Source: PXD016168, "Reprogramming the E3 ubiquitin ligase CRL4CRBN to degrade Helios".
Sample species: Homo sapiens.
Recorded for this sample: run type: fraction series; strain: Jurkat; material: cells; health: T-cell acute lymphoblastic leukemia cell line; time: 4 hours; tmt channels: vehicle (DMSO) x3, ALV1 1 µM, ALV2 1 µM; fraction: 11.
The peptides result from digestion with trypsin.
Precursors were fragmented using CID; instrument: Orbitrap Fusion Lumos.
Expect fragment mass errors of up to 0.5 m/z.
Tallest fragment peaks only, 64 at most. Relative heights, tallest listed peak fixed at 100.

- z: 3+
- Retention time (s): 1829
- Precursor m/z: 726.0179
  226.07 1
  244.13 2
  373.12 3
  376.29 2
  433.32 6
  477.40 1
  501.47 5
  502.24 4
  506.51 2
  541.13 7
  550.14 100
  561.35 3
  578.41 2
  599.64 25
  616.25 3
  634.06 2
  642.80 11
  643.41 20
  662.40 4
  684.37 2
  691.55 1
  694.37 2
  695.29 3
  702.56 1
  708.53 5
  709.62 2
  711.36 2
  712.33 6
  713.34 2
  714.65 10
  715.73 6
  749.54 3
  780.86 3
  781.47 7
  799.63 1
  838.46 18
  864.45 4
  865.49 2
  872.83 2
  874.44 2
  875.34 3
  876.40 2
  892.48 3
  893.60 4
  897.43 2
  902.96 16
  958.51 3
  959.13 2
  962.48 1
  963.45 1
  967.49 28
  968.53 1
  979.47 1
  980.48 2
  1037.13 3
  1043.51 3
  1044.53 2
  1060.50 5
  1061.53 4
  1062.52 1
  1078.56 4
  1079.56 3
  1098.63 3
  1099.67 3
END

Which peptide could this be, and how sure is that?
NEEENIYSVPHDSTQGK[TMT6plex], probability 0.99

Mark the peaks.
244.13 [b2+] | 373.12 [b3+] | 376.29 [y1+] | 433.32 [y2+] | 550.14 [y8++] | 561.35 [y3+] | 599.64 [y9++] | 616.25 [b5+] | 642.80 [y10++] | 662.40 [y4+] | 712.33 [b6-NH3+] | 713.34 [b6-NH3+ 13C] | 714.65 [b12++] | 749.54 [y5+] | 780.86 [y12++] | 864.45 [y6+] | 865.49 [y6+ 13C] | 875.34 [b7-NH3+] | 892.48 [b7+] | 902.96 [y14++] | 979.47 [b8+] | 1060.50 [b9-H2O+] | 1078.56 [b9+] | 1098.63 [y8+]